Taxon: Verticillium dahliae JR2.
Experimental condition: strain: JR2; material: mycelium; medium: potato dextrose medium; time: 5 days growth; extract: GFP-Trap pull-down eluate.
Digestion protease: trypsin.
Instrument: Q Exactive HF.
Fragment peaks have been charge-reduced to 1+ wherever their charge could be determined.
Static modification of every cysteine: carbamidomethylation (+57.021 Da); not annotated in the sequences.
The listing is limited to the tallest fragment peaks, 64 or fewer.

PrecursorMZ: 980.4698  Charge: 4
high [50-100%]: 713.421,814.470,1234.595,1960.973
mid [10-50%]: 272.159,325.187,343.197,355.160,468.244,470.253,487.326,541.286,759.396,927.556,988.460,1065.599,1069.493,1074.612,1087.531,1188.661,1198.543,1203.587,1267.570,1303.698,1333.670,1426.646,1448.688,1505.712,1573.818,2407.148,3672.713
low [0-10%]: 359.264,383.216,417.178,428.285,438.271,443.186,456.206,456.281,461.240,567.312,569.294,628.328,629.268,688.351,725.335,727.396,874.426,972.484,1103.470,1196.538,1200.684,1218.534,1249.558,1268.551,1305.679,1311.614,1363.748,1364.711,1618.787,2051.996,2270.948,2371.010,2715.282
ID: FVVDNNWITDHTAPQEPDHEGNVN(deam)NFLTPEQIVK (0.85); else anything else (0.15)
Theoretical neutral mass: 3917.8497 Da | Error: +0.1 ppm | Matched intensity: 40% | Backbone bonds with an ion: 14 of 33 | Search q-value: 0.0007 | Order not fixed by the main ion series: F1-V2, V3-D4, N5-D10, H11-A13, P14-E16, P17-E20, G21-V23, P29-E30, I32-K34
Explained peaks: 355.160 int(PQE), 359.264 y3, 443.186 int(VDNN), 456.206 int(TPEQ), 461.240 b4, 468.244 int(PEQI), 487.326 y4, 567.312 int(PEQIV), 713.421 y6, 814.470 y7, 927.556 y8, 1069.493 b28+++, 1074.612 y9, 1188.661 y10, 1203.587 y21++, 1303.698 y11, 1573.818 y14, 2051.996 y18, 2715.282 y24, 3672.713 y32